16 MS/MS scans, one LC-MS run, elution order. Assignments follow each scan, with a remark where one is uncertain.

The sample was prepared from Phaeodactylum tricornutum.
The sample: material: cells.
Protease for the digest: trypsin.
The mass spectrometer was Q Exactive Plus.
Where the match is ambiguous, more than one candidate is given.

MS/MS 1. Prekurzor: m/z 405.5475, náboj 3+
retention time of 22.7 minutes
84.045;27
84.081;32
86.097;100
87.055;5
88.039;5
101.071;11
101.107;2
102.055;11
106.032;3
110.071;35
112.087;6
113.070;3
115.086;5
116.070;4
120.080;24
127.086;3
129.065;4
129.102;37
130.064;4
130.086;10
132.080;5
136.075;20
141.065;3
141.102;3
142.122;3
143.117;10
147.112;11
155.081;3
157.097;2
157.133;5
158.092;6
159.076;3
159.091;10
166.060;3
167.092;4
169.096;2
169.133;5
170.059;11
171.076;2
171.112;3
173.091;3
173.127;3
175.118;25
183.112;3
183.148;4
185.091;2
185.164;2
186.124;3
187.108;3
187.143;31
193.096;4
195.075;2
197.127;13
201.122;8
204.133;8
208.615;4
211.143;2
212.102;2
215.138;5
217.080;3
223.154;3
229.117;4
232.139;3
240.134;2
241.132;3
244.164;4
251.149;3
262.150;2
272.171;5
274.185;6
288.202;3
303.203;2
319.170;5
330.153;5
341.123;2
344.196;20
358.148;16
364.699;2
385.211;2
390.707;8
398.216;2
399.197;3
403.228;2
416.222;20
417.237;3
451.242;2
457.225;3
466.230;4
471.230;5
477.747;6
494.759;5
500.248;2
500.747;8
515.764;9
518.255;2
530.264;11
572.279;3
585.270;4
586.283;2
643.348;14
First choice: TIYH(+57.02)LNPSGR, probability 40%; (+57.02)-TIYHLNPSGR, probability 10%
Same sequence; the site is what is uncertain.
Ions assigned (best match): Imm-L/I (86.097) | Imm-N (87.055) | Imm-H (110.071) | Imm-R-NH3 (112.087) | Imm-Y (136.075) | y1-NH3 (158.092) | y1 (175.118) | a2 (187.143) | b2-H2O (197.127) | y4^2+ (208.615) | b2 (215.138) | y2 (232.139) | y3 (319.170) | y4-H2O (398.216) | y4-NH3 (399.197) | y4 (416.222) | internal IYH(+57.02) (471.230) | y8^2+ (500.747) | y5 (530.264) | b4 (572.279) | internal YH(+57.02)LN (585.270) | y6 (643.348)

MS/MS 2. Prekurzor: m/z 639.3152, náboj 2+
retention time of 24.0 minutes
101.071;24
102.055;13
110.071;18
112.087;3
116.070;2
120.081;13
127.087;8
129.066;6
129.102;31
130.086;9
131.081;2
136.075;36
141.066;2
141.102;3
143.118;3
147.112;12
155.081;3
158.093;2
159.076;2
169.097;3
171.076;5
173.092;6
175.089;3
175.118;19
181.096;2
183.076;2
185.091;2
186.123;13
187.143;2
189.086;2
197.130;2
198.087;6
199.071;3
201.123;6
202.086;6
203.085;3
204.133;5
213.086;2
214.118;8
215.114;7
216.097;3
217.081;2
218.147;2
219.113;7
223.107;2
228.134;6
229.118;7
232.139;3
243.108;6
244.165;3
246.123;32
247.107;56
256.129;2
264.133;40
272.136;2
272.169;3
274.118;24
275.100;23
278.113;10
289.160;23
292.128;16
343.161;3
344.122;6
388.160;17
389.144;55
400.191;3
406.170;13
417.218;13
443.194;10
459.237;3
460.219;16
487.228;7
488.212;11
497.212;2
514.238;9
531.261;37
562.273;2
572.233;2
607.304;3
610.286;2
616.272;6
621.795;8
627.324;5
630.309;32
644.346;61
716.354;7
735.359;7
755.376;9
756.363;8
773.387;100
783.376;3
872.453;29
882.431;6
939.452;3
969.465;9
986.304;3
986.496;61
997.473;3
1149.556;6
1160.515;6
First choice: unidentified

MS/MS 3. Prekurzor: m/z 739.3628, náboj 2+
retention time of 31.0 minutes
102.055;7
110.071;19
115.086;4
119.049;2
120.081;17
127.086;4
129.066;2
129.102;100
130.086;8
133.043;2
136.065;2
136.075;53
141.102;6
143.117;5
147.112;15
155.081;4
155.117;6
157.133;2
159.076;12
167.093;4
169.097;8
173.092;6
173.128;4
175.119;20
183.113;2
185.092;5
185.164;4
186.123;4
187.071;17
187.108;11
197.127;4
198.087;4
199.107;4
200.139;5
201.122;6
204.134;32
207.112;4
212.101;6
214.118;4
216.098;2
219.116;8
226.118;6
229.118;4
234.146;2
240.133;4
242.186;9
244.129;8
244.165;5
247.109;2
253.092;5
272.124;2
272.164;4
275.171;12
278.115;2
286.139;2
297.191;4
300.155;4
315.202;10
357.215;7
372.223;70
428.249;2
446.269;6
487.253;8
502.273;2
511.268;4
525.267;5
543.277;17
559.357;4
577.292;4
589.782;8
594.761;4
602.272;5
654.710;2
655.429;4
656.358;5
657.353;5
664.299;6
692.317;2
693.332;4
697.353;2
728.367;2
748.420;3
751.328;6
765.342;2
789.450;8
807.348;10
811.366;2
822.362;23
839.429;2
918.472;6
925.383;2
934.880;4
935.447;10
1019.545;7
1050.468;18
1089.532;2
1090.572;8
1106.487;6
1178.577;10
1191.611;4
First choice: no reliable match

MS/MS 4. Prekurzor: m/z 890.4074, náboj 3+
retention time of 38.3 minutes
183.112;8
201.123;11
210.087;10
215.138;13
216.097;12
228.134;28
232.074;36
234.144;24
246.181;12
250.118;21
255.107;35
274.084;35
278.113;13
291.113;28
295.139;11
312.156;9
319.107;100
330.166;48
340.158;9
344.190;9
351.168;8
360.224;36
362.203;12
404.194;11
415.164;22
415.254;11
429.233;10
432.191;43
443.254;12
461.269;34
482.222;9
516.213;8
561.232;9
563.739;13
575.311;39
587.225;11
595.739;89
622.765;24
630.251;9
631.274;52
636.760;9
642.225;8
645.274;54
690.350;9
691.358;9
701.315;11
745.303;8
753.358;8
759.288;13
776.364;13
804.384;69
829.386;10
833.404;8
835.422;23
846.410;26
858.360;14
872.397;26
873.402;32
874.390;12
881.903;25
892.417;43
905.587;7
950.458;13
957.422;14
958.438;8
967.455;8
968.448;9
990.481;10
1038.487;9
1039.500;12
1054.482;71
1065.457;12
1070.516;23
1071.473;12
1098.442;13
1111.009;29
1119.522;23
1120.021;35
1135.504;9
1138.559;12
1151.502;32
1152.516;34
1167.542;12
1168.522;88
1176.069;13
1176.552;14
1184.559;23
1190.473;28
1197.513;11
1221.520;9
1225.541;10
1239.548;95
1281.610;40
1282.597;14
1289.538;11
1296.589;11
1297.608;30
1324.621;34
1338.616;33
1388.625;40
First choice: (+57.02)-M(+15.99)NLEENDRDVVINYSNDNTNVK, probability 70%
Ions assigned: internal NT (216.097) | internal NL (228.134) | y2 (246.181) | internal NY-CO (250.118) | b2-CH4SO (255.107) | internal NY (278.113) | a2 (291.113) | b2 (319.107) | y3 (360.224) | a3 (404.194) | b3-NH3 (415.164) | b3 (432.191) | y4-H2O (443.254) | y4 (461.269) | b4 (561.232) | y5 (575.311) | b9-NH3^2+ (587.225) | b9^2+ (595.739) | b10-NH3^2+ (636.760) | b10^2+ (645.274) | y6 (690.350) | y7 (804.384) | y8-H2O (873.402) | y8-NH3 (874.390) | y17^2+ (990.481) | y9 (1054.482) | y19-NH3^2+ (1111.009) | y19^2+ (1119.522) | y19^2+ M+1 (1120.021) | y10-NH3 (1151.502) | y20-NH3^2+ (1167.542) | y10 (1168.522) | y20^2+ (1176.069) | b9 (1190.473) | b10-CH4SO (1225.541) | y11 (1281.610) | b10 (1289.538) | b11-CH4SO (1324.621) | b11 (1388.625)

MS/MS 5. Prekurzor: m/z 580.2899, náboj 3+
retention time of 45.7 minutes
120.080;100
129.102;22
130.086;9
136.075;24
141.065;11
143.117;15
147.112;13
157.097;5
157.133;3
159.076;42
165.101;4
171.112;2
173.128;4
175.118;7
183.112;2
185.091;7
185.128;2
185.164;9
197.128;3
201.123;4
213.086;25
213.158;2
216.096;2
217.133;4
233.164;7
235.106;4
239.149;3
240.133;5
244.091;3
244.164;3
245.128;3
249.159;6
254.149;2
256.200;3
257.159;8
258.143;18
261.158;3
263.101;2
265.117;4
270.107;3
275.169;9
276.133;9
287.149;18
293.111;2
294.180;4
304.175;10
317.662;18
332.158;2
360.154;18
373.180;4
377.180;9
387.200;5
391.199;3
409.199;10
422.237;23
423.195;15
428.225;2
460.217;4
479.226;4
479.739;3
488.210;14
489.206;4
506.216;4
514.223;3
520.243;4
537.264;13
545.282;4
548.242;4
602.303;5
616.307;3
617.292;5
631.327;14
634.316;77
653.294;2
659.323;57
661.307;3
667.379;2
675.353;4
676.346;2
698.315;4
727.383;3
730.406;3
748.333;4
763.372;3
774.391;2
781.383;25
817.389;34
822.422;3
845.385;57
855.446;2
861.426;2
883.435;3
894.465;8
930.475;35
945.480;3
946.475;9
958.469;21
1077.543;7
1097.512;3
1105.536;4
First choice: FRPSGGGE(+57.02)LFPDFQK, probability 70%
Ions assigned: Imm-F (120.080) | y1-H2O (129.102) | y1-NH3 (130.086) | y1 (147.112) | internal PS-CO (157.097) | internal PS (185.091) | internal PD (213.086) | internal GE(+57.02)-CO (216.096) | internal FP-CO (217.133) | internal LF-CO (233.164) | internal DF-CO (235.106) | internal GE(+57.02) (244.091) | internal FP (245.128) | y2-H2O (257.159) | y2-NH3 (258.143) | internal LF (261.158) | internal DF (263.101) | y2 (275.169) | internal FQ (276.133) | b2-NH3 (287.149) | b2 (304.175) | y5^2+ (317.662) | internal FPD (360.154) | y6^2+ (391.199) | y3 (422.237) | b8^2+ (423.195) | b9^2+ (479.739) | internal PDFQ (488.210) | y4-NH3 (520.243) | y4 (537.264) | b5 (545.282) | b6 (602.303) | y5-H2O (616.307) | y5-NH3 (617.292) | a7 (631.327) | y5 (634.316) | b7 (659.323) | y12-NH3^2+ (661.307) | y6-H2O (763.372) | y6 (781.383) | a8 (817.389) | b8 (845.385) | y7 (894.465) | a9 (930.475) | b9 (958.469) | a10 (1077.543) | b10 (1105.536)

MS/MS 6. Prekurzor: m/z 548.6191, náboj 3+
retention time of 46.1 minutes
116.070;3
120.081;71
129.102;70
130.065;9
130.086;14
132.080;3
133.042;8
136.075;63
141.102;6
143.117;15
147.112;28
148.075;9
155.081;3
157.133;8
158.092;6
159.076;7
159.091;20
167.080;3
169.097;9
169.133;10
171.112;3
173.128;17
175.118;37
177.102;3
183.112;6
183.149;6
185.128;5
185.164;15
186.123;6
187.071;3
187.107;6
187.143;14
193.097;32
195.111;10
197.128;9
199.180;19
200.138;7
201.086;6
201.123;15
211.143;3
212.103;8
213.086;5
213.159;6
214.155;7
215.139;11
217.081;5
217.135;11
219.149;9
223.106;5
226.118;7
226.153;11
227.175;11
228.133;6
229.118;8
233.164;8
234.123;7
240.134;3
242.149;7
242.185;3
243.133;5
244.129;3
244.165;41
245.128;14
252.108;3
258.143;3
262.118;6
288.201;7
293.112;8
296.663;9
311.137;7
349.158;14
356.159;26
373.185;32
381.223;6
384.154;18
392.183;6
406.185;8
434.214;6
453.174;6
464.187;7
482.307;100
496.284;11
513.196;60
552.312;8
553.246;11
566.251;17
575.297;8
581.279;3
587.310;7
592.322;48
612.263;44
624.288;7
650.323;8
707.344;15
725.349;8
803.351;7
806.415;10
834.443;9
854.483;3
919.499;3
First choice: (+57.02)-YYEVILVDPNHPK, probability 75%
Ions assigned: y1-H2O (129.102) | y1-NH3 (130.086) | Imm-Y (136.075) | y1 (147.112) | a1 (193.097) | y2-H2O (226.153) | y2 (244.165) | y5^2+ (296.663) | internal PNH (349.158) | a2 (356.159) | y3 (381.223) | b2 (384.154) | internal YEV (392.183) | internal DPNH (464.187) | b3 (513.196) | y5-NH3 (575.297) | y5 (592.322) | b4 (612.263) | y6 (707.344) | b5 (725.349) | y7 (806.415) | y8 (919.499)

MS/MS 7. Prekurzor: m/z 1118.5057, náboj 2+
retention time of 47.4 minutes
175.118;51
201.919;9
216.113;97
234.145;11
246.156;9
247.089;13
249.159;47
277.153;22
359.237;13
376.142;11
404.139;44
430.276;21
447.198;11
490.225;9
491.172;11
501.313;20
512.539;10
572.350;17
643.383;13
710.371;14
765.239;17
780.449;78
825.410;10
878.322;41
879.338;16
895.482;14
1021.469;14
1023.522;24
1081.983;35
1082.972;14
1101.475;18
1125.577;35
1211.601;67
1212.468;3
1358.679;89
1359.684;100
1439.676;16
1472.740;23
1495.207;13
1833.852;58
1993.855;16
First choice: (+57.02)-WC(+57.02)SC(+57.02)NIFSTQDHAAAAIAR, probability 90%
Modifications: carbamidomethylation on the N-terminus, carbamidomethylation on C2 and carbamidomethylation on C4
Precursor mass error: +0.8 ppm
Protein's organism: Phaeodactylum tricornutum
Order taken from the database: W1-C2, C4-N5, S8-T9
Ions assigned: y1 (175.118) | a1 (216.113) | y2 (246.156) | y3 (359.237) | a2 (376.142) | b2 (404.139) | y4 (430.276) | b3 (491.172) | y5 (501.313) | y6 (572.350) | y7 (643.383) | b5 (765.239) | y8 (780.449) | b6 (878.322) | y9 (895.482) | y10 (1023.522) | y12 (1211.601) | y13 (1358.679) | y13 M+1 (1359.684)

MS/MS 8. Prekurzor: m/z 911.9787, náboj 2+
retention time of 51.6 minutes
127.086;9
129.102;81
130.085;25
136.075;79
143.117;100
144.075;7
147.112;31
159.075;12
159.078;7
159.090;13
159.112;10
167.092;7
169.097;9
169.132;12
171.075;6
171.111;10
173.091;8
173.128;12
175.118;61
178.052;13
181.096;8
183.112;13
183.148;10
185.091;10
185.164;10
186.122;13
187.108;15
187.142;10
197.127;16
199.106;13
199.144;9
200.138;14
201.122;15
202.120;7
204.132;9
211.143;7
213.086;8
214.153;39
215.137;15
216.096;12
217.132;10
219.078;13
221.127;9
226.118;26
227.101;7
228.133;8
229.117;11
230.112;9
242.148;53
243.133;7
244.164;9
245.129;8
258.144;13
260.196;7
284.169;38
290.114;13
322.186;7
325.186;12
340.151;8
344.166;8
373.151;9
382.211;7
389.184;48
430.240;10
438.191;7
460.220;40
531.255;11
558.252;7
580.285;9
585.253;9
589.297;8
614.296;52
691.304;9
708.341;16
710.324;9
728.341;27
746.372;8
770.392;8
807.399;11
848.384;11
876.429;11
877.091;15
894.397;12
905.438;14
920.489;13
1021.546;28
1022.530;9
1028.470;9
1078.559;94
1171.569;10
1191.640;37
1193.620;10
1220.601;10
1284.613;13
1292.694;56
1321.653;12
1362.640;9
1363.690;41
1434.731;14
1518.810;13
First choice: (+57.02)-IAM(+15.99)AATLGTLVQQNYR, probability 90%
Modifications: carbamidomethylation on the N-terminus and oxidation on M3
Precursor mass error: +1.2 ppm
Protein's organism: Phaeodactylum tricornutum
Order taken from the database: Q13-Y15
Ions assigned: Imm-Y (136.075) | a1 (143.117) | internal GT (159.075) | b1 (171.111) | internal AT (173.091) | y1 (175.118) | internal TL-CO (187.142) | internal TL-H2O (197.127) | internal VQ-CO (200.138) | a2 (214.153) | internal TL (215.137) | internal AM(+15.99) (219.078) | internal VQ (228.133) | b2 (242.148) | internal AM(+15.99)A (290.114) | b3-CH4SO (325.186) | b3 (389.184) | b4 (460.220) | b5 (531.255) | y4 (580.285) | b6-H2O (614.296) | y5-NH3 (691.304) | y5 (708.341) | y6 (807.399) | y7 (920.489) | y8 (1021.546) | y9 (1078.559) | y10 (1191.640) | y11 (1292.694)

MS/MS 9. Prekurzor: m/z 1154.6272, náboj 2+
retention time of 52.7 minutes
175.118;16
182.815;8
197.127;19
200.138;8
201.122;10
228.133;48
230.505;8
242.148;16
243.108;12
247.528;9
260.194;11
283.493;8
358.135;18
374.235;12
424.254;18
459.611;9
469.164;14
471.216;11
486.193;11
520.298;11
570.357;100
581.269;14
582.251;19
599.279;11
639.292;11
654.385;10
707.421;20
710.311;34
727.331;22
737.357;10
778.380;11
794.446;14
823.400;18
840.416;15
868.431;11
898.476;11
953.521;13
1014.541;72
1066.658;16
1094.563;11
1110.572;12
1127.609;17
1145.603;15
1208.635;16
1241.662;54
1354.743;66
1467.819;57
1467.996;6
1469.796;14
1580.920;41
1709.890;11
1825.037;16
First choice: AAVQNNEIILNLGYSHPVNIK at M+1, probability 99%
Modifications: none
Protein's organism: Phaeodactylum tricornutum
Order taken from the database: A1-V3, Q4-E7, G13-Y14, P17-V18, I20-K21
Ions assigned: internal PV (197.127) | internal VQ-CO (200.138) | internal VQ (228.133) | b3 (242.148) | internal QN (243.108) | y2 (260.194) | internal NNE (358.135) | y3 (374.235) | internal PVNI (424.254) | internal NNEI (471.216) | internal QNNE (486.193) | y5 (570.357) | b6-NH3 (581.269) | y6 (707.421) | b7-NH3 (710.311) | b7 (727.331) | y7 (794.446) | b8-NH3 (823.400) | b8 (840.416) | y9 (1014.541) | y10-NH3 (1110.572) | y10 (1127.609) | parent-NH3^2+ (1145.603) | y11 (1241.662) | y12 (1354.743) | y13 (1467.819) | y14 (1580.920)

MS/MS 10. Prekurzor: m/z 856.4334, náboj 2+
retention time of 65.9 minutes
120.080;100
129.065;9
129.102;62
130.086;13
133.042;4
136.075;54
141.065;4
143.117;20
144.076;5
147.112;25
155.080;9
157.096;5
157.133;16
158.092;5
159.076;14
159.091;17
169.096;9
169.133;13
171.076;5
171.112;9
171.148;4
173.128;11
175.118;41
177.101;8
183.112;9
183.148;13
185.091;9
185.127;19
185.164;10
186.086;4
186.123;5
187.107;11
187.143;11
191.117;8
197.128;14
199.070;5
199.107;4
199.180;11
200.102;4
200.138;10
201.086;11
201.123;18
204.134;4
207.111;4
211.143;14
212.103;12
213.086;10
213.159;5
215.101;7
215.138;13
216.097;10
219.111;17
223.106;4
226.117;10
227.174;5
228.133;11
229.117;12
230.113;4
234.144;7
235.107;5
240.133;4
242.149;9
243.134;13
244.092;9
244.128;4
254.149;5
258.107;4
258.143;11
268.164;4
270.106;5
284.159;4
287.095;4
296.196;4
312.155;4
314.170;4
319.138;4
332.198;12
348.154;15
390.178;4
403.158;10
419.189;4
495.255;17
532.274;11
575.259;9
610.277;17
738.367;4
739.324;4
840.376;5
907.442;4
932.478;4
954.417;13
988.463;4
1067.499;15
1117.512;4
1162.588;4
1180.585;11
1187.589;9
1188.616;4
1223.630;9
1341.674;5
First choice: LAFAEILNTEN(+0.98)NFSK, probability 98%
Modifications: deamidation on N11
Precursor mass error: +3.4 ppm
Protein's organism: Phaeodactylum tricornutum
Order taken from the database: L1-A2, A4-E5, N12-F13
Ions assigned: Imm-F (120.080) | y1-H2O (129.102) | y1-NH3 (130.086) | y1 (147.112) | a2 (157.133) | b2 (185.127) | y2 (234.144) | internal AEI (314.170) | b3 (332.198) | internal FAE (348.154) | internal AFAE (419.189) | y4 (495.255) | b5 (532.274) | y5 (610.277) | y6 (739.324) | y7 (840.376) | y8 (954.417) | y9 (1067.499) | y10-H2O (1162.588) | y10 (1180.585)

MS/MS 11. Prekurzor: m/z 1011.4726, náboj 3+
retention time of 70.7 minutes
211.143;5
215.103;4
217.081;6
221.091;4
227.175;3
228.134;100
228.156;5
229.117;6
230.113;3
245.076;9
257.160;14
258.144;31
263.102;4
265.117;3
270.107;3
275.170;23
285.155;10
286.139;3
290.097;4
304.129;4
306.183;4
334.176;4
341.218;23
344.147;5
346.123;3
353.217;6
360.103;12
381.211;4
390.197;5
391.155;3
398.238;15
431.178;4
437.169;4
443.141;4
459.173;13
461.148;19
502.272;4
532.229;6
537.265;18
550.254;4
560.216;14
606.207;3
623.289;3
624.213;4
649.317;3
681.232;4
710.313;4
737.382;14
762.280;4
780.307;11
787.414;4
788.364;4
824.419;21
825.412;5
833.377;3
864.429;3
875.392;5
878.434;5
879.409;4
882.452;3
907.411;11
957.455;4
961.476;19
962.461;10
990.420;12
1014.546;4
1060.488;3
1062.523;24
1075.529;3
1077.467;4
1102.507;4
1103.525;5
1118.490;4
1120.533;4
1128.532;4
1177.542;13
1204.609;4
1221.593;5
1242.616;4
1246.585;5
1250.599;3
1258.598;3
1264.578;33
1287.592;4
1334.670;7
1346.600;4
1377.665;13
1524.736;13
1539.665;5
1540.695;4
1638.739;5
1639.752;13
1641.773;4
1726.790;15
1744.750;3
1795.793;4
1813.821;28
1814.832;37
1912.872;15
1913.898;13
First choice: (+57.02)-GILGYTDEDVVSSDFISDTHSSIFDQK, probability 70%
Ions assigned: internal DV (215.103) | internal TD (217.081) | internal GY (221.091) | internal IL (227.175) | b2 (228.134) | internal DE (245.076) | y2-H2O (257.160) | y2-NH3 (258.144) | internal DF (263.102) | internal YT (265.117) | y2 (275.170) | internal SSD (290.097) | internal LGY (334.176) | b3 (341.218) | internal EDV (344.147) | internal TDE (346.123) | internal DED (360.103) | y3 (390.197) | b4 (398.238) | internal GYTD (437.169) | internal DEDV (459.173) | internal TDED (461.148) | y4 (537.265) | y6 (737.382) | y7 (824.419) | y16^2+ (907.411) | y8 (961.476) | y9 (1062.523) | b10-H2O (1102.507) | b10 (1120.533) | y20^2+ (1128.532) | y10 (1177.542) | y11-H2O (1246.585) | y11 (1264.578) | y24^2+ (1346.600) | y12 (1377.665) | y13 (1524.736) | y14 (1639.752) | y15 (1726.790) | y16-H2O (1795.793) | y16 (1813.821) | y16 M+1 (1814.832) | y17 (1912.872)

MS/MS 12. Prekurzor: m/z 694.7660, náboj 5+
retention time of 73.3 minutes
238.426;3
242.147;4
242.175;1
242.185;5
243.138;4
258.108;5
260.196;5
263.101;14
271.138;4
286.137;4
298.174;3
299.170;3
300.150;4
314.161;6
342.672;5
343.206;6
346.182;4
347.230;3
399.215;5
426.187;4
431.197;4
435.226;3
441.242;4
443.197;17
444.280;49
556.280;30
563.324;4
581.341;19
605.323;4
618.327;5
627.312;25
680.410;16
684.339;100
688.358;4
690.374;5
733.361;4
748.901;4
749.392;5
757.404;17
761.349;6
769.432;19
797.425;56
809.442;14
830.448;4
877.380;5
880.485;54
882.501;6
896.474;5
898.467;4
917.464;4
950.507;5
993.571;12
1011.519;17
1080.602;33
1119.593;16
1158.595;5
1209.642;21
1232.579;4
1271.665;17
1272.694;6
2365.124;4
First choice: (+57.02)-RDNIAGLVDFLKNPTTYDGLESIAEVHPSIK, probability 75%
Ions assigned: internal IAG (242.147) | y2-H2O (242.185) | y2 (260.196) | internal DF (263.101) | internal DGL (286.137) | internal PSI (298.174) | internal NIA (299.170) | b5^2+ (314.161) | b6^2+ (342.672) | y3 (347.230) | b7^2+ (399.215) | internal KNPT (441.242) | b3 (443.197) | y4 (444.280) | b4 (556.280) | y5-H2O (563.324) | y5 (581.341) | y11^2+ (605.323) | b5 (627.312) | y6 (680.410) | b6 (684.339) | y13^2+ (690.374) | b13-NH3^2+ (748.901) | b13^2+ (757.404) | a7 (769.432) | b7 (797.425) | y7 (809.442) | y8 (880.485) | b16-NH3^2+ (898.467) | y9 (993.571) | b9 (1011.519) | y10 (1080.602) | b10 (1158.595) | y11 (1209.642) | b11 (1271.665)

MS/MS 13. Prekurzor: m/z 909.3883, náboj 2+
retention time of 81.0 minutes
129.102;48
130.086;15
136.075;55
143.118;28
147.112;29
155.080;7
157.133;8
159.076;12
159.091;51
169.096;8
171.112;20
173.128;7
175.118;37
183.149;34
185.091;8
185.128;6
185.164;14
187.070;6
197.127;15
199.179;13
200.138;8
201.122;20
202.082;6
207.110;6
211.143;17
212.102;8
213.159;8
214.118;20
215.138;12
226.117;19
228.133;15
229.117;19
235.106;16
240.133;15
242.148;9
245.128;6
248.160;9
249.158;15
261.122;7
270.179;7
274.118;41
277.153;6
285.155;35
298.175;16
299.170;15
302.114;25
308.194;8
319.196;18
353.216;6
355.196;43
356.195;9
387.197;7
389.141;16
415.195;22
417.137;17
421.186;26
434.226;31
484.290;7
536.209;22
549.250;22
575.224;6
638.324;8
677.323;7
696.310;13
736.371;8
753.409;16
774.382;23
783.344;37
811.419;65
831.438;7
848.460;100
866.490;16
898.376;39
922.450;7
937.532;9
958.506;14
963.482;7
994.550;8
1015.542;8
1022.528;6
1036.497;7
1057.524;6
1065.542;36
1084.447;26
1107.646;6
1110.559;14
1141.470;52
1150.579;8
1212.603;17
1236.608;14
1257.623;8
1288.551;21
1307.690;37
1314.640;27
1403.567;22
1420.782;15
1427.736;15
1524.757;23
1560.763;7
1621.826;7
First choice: N(-17.03)GFIDFGWDSFDDATK, probability 70%
Ions assigned: y1-H2O (129.102) | y1-NH3 (130.086) | y1 (147.112) | Imm-W (159.091) | y2 (248.160) | a3 (274.118) | b3 (302.114) | y3 (319.196) | internal WDS (389.141) | b4 (415.195) | y4 (434.226) | internal WDSF (536.209) | y5 (549.250) | y6 (696.310) | y7 (783.344) | y8 (898.376) | y9 (1084.447) | y10 (1141.470) | y11 (1288.551) | y12 (1403.567)

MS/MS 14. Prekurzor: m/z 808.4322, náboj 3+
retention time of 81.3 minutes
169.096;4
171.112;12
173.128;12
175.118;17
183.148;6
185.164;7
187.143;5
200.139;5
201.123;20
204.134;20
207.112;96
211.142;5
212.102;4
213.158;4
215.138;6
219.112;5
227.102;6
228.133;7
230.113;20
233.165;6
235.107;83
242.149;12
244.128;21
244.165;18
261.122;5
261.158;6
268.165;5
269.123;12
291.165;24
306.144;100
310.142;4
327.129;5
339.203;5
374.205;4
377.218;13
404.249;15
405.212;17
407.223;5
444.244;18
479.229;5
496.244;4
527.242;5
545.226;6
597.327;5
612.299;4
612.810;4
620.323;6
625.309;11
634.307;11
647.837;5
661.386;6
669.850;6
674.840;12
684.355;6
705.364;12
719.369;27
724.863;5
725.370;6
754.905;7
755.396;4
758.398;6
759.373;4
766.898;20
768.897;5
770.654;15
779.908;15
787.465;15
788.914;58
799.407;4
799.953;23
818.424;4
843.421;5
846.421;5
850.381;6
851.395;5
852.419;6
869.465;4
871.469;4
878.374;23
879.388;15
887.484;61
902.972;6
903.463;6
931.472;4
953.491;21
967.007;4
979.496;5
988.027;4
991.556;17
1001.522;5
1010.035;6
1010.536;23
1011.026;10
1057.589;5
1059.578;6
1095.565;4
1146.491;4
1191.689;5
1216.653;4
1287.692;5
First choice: SFAVLTLDPALTVAVPEGTVISGK plus a calcium ion in place of two protons (+37.947 Da), site not determined, probability 90%
Protein's organism: Phaeodactylum tricornutum
Ions assigned: y2 (204.134) | a2 (207.112) | b2 (235.107) | internal AVP (268.165) | y3 (291.165) | b3 (306.144) | a4 (377.218) | y4 (404.249) | b4 (405.212) | y9^2+ (444.244) | internal PEGTVI (597.327) | y7 (661.386) | y17^2+ (846.421) | y9-H2O (869.465) | y9 (887.484) | y18^2+ (902.972) | y19^2+ (953.491) | y20-NH3^2+ (1001.522) | y20^2+ (1010.035) | y11 (1057.589) | y21^2+ (1059.578)

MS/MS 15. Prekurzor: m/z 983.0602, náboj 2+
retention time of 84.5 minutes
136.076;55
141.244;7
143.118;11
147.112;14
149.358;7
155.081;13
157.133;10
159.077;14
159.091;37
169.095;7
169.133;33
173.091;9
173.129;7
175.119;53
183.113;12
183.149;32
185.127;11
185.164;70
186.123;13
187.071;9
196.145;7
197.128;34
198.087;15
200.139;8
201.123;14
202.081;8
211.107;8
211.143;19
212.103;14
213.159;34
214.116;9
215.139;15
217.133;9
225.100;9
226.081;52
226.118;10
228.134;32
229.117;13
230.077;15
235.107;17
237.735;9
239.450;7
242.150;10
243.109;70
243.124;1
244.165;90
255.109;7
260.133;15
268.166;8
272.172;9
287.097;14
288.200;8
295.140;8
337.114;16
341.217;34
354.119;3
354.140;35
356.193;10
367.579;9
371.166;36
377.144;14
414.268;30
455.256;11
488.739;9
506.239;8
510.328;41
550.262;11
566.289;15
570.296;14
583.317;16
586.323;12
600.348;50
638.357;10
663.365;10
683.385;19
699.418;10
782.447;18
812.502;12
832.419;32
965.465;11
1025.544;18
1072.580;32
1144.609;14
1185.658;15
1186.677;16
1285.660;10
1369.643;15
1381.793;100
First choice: LVQNQPVLMELVWGLPK at M+1, probability 99%
Modifications: none
Protein's organism: Phaeodactylum tricornutum
Order taken from the database: L1-V2, P6-V7, M9-E10, G14-L15
Ions assigned: y1 (147.112) | Imm-W (159.091) | a2 (185.164) | b2 (213.159) | y2 (244.165) | internal GLP (268.166) | b3 (341.217) | internal QNQ (371.166) | y4 (414.268) | b4 (455.256) | b5-NH3 (566.289) | internal PVLME (570.296) | b5 (583.317) | y5 (600.348) | y6 (699.418) | y7 (812.502) | y9 (1072.580) | y10 (1185.658) | y12 (1381.793)

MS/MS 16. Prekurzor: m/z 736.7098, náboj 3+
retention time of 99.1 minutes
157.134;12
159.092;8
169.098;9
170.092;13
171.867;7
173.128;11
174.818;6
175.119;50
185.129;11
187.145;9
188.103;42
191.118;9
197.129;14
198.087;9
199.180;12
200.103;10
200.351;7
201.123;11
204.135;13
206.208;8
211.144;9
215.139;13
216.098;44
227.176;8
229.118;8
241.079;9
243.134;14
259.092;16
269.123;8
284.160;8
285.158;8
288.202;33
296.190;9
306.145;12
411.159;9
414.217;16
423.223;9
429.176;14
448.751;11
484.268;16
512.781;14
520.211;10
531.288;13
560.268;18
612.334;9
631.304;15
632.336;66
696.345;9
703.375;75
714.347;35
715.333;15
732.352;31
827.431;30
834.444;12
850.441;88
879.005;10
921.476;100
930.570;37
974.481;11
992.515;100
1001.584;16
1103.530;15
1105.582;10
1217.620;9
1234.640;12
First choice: (+57.02)-SASSGLATLEEIAAFATNELR, probability 60%
Ions assigned: internal LA-CO (157.134) | y1 (175.119) | internal LA (185.129) | internal TL-CO (187.145) | a2 (188.103) | internal TL-H2O (197.129) | b2-H2O (198.087) | internal TL (215.139) | b2 (216.098) | internal EE-H2O (241.079) | internal LE (243.134) | internal EE (259.092) | y2 (288.202) | b5-H2O (429.176) | y4 (531.288) | b6 (560.268) | b7 (631.304) | y5 (632.336) | y6 (703.375) | b8-H2O (714.347) | b8 (732.352) | b9-H2O (827.431) | y7 (850.441) | y8 (921.476) | b10 (974.481) | y9 (992.515) | b11 (1103.530) | y11-NH3 (1217.620) | y11 (1234.640)